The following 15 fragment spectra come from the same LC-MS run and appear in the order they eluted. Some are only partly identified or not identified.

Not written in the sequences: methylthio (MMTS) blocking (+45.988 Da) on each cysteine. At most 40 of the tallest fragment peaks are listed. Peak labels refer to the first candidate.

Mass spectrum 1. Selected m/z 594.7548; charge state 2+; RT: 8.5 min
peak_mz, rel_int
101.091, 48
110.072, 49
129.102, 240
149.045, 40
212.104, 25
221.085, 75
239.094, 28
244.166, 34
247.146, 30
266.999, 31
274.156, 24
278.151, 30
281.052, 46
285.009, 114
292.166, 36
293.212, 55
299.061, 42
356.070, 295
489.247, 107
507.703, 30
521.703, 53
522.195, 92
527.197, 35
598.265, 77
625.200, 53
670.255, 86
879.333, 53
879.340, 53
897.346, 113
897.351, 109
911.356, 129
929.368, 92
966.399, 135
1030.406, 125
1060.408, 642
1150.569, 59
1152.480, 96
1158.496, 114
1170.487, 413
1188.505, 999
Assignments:
ion	m/z
y2 +MK	278.151
y4 +PN	489.247
y8	897.346
y9 +Y	1060.408
b2 +KY	292.166
b8	911.356
b9++ +M	521.703
y1-H2O	129.102
y5-NH3	625.200
y8-H2O	879.333
y9-NH3++	522.195
b2-H2O	274.156
parent	1188.505
Top hit: KYPSADPNMK plus a calcium ion in place of two protons (+37.947 Da), site not determined (0.90)

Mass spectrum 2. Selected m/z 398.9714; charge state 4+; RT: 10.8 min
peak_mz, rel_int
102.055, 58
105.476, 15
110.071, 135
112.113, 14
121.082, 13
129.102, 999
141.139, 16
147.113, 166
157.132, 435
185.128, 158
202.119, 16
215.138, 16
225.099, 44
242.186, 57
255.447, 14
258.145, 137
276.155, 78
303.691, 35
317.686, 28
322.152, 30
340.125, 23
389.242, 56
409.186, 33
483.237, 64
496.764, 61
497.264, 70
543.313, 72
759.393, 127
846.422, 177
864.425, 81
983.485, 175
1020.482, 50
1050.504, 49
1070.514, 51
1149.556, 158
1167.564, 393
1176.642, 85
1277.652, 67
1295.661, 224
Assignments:
ion	m/z
y1 +K	147.113
y2 +E	276.155
y3 +I	389.242
y5 +AT[Dehydrated]	543.313
y7 +SE	759.393
y8 +S	846.422
y9 +H	983.485
y10 +S	1070.514
y11 +P	1167.564
y12 +K	1295.661
b2 +IA	185.128
y1-H2O	129.102
y2-H2O	258.145
y9-H2O++	483.237
y11-H2O	1149.556
y12-H2O	1277.652
a2	157.132
internal-SH	225.099
internal-LK	242.186
internal-PSH	322.152
internal-PSHS	409.186
E immonium	102.055
H immonium	110.071
Top hit: IALKPSHSSEAT[Dehydrated]IEK (0.65); else IALKPSHSSE[Dehydrated]ATIEK (0.10); else IALKPSHSS[Dehydrated]EATIEK (0.10); else something unlisted (0.15)

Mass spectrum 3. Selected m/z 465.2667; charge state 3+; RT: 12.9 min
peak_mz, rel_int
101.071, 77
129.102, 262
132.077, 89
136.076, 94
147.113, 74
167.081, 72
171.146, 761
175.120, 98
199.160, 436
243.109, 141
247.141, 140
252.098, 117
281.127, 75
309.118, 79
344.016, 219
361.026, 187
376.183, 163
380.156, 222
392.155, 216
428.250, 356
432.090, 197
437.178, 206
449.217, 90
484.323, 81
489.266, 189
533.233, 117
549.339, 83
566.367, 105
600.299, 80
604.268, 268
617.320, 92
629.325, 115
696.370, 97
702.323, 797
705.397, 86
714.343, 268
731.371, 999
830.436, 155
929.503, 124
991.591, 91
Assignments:
ion	m/z
y1 +K	147.113
y4 +PPS	428.250
y6 +SN	629.325
b5	566.367
y1-H2O	129.102
b5-NH3	549.339
Top hit: KPLLNPTSNPPSK with an M+1 precursor (0.85); else something unlisted (0.15)
Modifications: none

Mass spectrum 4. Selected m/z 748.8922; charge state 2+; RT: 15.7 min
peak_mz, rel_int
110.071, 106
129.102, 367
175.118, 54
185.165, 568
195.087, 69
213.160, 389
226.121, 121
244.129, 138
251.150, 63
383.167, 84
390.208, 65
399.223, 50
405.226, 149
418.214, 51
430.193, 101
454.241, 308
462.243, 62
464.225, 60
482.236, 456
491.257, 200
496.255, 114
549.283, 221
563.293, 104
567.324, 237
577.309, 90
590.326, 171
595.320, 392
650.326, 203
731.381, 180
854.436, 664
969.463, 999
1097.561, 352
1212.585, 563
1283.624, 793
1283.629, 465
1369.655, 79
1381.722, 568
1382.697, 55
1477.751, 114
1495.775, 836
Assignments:
ion	m/z
y1 +R	175.118
y4 +AGS	390.208
y5 +T	491.257
y6 +V	590.326
y8 +YT	854.436
y9 +D	969.463
y10 +K	1097.561
y10++	549.283
y11 +D	1212.585
y12 +A	1283.624
y13 +V	1382.697
b2 +IV	213.160
b4 +AD	399.223
a2	185.165
parent	1495.775
internal-DK	244.129
internal-ADKD	430.193
Top hit: IVADKDYTVTAGSR with an M+1 precursor (0.99)
Modifications: none

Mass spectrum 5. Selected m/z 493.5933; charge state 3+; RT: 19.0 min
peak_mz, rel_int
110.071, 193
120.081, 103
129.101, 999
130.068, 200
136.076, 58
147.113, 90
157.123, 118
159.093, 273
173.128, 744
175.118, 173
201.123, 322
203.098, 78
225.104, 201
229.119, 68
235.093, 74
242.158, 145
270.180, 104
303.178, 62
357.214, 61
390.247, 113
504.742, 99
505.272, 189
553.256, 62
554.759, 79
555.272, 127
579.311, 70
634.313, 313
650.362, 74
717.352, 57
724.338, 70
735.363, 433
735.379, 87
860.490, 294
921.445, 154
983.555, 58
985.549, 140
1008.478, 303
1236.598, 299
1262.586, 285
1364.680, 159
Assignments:
ion	m/z
y1 +R	175.118
y3 +SK	390.247
y4 +D	505.272
y5 +E	634.313
y6 +T	735.363
y7 +W	921.445
y8 +S	1008.478
y8++	504.742
y10 +DI	1236.598
y11 +K	1364.680
b3 +IKD	357.214
y6-H2O	717.352
W immonium	159.093
Top hit: IKDISWTEDSKR with an M+1 precursor (0.99)
Modifications: none

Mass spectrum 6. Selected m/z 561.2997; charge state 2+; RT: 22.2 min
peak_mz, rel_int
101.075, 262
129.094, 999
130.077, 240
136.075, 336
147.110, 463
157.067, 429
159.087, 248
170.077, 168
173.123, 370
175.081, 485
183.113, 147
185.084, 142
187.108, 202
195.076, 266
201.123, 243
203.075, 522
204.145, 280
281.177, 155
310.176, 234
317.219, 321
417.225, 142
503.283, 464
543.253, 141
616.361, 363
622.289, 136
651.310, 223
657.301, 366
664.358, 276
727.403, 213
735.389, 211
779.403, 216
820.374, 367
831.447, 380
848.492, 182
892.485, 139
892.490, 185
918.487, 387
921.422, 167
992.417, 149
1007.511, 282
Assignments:
ion	m/z
y1 +K	147.110
y5	651.310
y6 +K	779.403
y7 +L	892.490
y8 +D	1007.511
a2	201.123
Top hit: IDLKENNFK with an M+1 precursor (0.75); else something unlisted (0.25)

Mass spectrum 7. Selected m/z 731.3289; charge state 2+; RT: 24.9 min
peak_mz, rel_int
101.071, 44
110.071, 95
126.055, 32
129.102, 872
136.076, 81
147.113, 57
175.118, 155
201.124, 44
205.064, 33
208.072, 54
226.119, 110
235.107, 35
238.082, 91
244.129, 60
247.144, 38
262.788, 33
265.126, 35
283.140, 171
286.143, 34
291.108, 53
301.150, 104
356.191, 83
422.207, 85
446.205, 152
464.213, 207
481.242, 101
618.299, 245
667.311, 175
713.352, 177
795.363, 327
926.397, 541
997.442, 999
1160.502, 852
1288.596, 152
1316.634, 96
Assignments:
ion	m/z
y1 +R	175.118
y6	795.363
y7 +M	926.397
y8 +A	997.442
y9 +Y	1160.502
y10 +K	1288.596
b3 +GDK	301.150
b4 +Y	464.213
b3-H2O	283.140
b4-H2O	446.205
internal-YA	235.107
internal-DK	244.129
Q immonium	101.071
Y immonium	136.076
Top hit: GDKYAMQEEFSR with an M+1 precursor (0.99)
Modifications: none

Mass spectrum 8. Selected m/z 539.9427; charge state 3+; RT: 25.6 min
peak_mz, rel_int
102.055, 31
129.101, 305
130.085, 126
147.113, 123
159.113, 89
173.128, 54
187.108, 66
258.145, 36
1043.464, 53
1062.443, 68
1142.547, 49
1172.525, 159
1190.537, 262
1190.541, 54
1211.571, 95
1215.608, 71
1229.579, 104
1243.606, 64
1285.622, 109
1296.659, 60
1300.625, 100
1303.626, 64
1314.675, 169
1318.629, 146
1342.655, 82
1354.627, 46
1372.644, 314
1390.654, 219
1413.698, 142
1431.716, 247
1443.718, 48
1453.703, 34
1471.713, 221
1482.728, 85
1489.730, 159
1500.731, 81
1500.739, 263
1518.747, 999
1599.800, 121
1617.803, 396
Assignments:
ion	m/z
y1 +K	147.113
y10	1190.537
y11 +K	1318.629
y12 +L	1431.716
y13 +S	1518.747
b2 +VS	187.108
b10	1142.547
b11 +S	1229.579
b12 +L	1342.655
b13 +E	1471.713
y1-H2O	129.101
y1-NH3	130.085
y2-H2O	258.145
y10-H2O	1172.525
y11-H2O	1300.625
y12-H2O	1413.698
y13-H2O	1500.739
b11-H2O	1211.571
b13-H2O	1453.703
a2	159.113
a12	1314.675
a13	1443.718
E immonium	102.055
Top hit: VSLKPAHIEESLEK with a calcium ion in place of two protons (+37.947 Da) (unlocalised) (0.90)

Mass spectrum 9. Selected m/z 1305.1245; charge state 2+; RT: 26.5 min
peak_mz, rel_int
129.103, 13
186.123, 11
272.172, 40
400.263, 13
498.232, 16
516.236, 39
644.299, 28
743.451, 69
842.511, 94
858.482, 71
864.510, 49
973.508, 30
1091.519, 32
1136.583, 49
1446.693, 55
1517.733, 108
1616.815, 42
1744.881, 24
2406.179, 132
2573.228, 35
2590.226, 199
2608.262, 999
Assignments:
ion	m/z
y2 +PR	272.172
y3 +K	400.263
y6 +KTN	743.451
y7 +D	858.482
y8 +D	973.508
y9 +Y	1136.583
y11 +FY	1446.693
y12 +A	1517.733
y13 +V	1616.815
y14 +Q	1744.881
y20	2406.179
b5	516.236
b6 +Q	644.299
b10	1091.519
b5-H2O	498.232
Top hit: SDGKQQGYQVAFYYDDKTNKPR with an M+1 precursor (0.99)
Modifications: none

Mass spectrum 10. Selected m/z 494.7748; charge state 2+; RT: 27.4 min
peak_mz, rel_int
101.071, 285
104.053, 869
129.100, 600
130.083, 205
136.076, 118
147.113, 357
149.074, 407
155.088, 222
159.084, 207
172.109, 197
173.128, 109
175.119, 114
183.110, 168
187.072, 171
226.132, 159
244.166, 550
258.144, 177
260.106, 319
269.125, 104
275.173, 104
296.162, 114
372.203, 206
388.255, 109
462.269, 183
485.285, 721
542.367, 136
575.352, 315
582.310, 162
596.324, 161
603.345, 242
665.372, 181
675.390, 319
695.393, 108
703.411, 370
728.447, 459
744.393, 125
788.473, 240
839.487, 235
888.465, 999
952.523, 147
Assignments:
ion	m/z
y1 +K	147.113
y2 +P	244.166
y5 +GKI	542.367
y6 +W	728.447
b2 +MQ	260.106
b6	744.393
internal-WGK	372.203
internal-WGKI	485.285
Q immonium	101.071
M immonium	104.053
Top hit: MQWGKIPK with an M+1 precursor (0.98)
Modifications: none

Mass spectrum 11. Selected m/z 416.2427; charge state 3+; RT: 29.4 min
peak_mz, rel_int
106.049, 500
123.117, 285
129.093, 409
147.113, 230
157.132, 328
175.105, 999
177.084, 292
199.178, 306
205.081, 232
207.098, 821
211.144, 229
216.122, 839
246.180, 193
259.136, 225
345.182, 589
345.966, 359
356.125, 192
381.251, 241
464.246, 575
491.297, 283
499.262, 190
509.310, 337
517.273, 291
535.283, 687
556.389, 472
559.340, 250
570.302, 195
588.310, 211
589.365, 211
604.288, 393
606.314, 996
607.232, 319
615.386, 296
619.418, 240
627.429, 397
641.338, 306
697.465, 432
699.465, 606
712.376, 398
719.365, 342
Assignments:
ion	m/z
y4	464.246
y5 +A	535.283
y6 +A	606.314
y11++	559.340
y2-NH3	259.136
y3-H2O	345.182
y5-H2O	517.273
y6-H2O	588.310
b5-H2O	509.310
Top hit: QIAITLAATSTR with an M+1 precursor (0.80); else something unlisted (0.20)

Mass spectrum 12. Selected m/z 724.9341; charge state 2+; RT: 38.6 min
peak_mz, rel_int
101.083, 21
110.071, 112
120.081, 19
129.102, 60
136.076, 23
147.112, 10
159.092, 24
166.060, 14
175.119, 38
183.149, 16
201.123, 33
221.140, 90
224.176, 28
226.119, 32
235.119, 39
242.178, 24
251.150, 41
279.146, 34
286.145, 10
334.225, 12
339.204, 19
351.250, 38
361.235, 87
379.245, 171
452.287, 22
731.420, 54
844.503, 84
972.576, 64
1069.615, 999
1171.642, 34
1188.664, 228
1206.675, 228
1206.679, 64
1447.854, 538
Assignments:
ion	m/z
y1 +R	175.119
y6	731.420
y7 +I	844.503
y9 +PQ	1069.615
y10 +H	1206.675
b3 +KIH	379.245
y10-H2O	1188.664
b2-H2O	224.176
b3-H2O	361.235
a3	351.250
parent	1447.854
internal-IS	201.123
internal-PQ	226.119
internal-HP	235.119
internal-IH	251.150
internal-PQI	339.204
internal-PQII	452.287
H immonium	110.071
W immonium	159.092
Top hit: KIHPQIIISGWR with an M+1 precursor (0.99)
Modifications: none

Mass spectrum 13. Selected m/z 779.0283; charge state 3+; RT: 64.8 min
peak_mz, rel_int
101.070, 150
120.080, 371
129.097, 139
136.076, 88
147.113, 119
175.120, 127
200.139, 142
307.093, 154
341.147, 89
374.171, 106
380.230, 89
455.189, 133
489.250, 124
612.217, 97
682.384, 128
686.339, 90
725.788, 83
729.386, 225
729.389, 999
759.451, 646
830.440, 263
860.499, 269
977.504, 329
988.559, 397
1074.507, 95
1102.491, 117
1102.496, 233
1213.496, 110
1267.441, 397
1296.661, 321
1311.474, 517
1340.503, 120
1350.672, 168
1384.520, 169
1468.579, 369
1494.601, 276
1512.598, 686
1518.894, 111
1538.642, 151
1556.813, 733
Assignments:
ion	m/z
y1 +R	175.120
y6	729.389
y7 +T	830.440
y8 +F	977.504
y8++	489.250
y11 +PFE	1350.672
internal-PEN	341.147
internal-PFE	374.171
internal-PENN	455.189
F immonium	120.080
Top hit: DTPENNPDTPFEFTPENLTR with an M+1 precursor (0.85); else something unlisted (0.15)
Modifications: none

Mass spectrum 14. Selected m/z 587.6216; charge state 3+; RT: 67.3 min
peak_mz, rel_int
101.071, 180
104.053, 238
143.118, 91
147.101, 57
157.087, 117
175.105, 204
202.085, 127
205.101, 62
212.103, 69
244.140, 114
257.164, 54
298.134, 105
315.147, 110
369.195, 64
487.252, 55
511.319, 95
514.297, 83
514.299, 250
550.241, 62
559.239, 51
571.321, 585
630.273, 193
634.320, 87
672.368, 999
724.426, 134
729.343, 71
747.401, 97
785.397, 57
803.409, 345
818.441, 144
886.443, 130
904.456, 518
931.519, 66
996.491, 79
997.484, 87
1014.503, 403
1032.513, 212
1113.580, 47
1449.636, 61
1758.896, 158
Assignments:
ion	m/z
y4	514.299
y5 +G	571.321
y6 +T	672.368
y7 +M	803.409
y8 +T	904.456
y9 +Q	1032.513
b2 +NS	202.085
b5 +IEN[Deamidated]	559.239
b6 +A	630.273
b7 +V	729.343
y7-H2O	785.397
y8-H2O	886.443
y9-H2O	1014.503
y10-H2O	1113.580
Q immonium	101.071
M immonium	104.053
Top hit: NSIEN[Deamidated]AVQTMTGPLER (0.75); else N[Deamidated]SIENAVQTMTGPLER (0.15)

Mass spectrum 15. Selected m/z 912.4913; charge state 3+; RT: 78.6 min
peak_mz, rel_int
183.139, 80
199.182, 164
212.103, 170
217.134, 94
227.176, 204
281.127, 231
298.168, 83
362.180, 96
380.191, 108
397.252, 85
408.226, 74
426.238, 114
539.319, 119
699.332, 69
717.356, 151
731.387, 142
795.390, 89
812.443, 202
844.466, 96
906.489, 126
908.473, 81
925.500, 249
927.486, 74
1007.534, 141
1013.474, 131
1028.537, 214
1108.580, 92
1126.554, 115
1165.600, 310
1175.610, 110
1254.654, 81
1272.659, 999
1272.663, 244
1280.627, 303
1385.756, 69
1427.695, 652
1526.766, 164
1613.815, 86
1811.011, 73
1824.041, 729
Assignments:
ion	m/z
y3 +HIK	397.252
y9	927.486
y10 +T	1028.537
y11 +F	1175.610
y12 +P	1272.659
y13 +L	1385.756
b2 +LL	227.176
b8	925.500
y12-H2O	1254.654
b7-NH3	795.390
b8-NH3	908.473
a2	199.182
parent-H2O+++	906.489
internal-PLSQ	426.238
internal-PLSQL	539.319
Top hit: LLIN[Deamidated]NNEIPLSQLPFTDSSGAIHIK (0.35); else LLINN[Deamidated]NEIPLSQLPFTDSSGAIHIK (0.35); else LLINNN[Deamidated]EIPLSQLPFTDSSGAIHIK (0.20)

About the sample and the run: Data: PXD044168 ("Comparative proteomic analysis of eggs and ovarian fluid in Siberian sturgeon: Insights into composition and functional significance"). The biological material was derived from Acipenser baerii. Protease for the digest: trypsin. For these measurements the instrument was Orbitrap Exploris 480.